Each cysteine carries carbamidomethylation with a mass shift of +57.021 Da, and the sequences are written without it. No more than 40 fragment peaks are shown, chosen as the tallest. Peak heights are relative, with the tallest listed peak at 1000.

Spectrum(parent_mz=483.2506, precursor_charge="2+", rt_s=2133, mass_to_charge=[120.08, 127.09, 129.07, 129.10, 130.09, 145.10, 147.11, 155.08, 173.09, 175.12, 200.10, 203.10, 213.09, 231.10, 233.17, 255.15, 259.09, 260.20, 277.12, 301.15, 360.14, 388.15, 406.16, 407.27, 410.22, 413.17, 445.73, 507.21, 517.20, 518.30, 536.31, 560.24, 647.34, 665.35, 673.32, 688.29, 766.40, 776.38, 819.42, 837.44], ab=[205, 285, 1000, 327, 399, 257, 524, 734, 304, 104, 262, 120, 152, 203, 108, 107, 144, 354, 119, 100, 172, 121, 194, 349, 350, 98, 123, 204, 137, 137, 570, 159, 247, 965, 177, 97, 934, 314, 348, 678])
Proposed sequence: GAATEEFIK
How sure: very high
Mods: none
Chemical formula: C43H68N10O15
Calculated monoisotopic mass: 964.4866 Da
Precursor mass error: +0.1 ppm
Bonds covered: 7 of 8
From protein: Fructose-bisphosphate aldolase C (ALDOC, P09972)
Position in protein: 322-330
Fragment ions:
120.08	immonium F
129.07	b2
129.10	y1-H2O
130.09	y1-NH3
145.10	internal AT-CO
147.11	y1
155.08	internal AT-H2O
173.09	internal AT
200.10	b3
203.10	internal TE-CO
213.09	internal TE-H2O
231.10	internal TE
259.09	internal EE
260.20	y2
277.12	internal EF
301.15	b4
360.14	internal TEE
388.15	internal EEF-H2O
406.16	internal EEF
407.27	y3
410.22	y7-H2O^2
445.73	y8-H2O^2
507.21	internal TEEF
518.30	y4-H2O
536.31	y4
647.34	y5-H2O
665.35	y5
688.29	b7-H2O
766.40	y6
819.42	y7-H2O
837.44	y7

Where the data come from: Source species: Homo sapiens. The fragments were produced by HCD.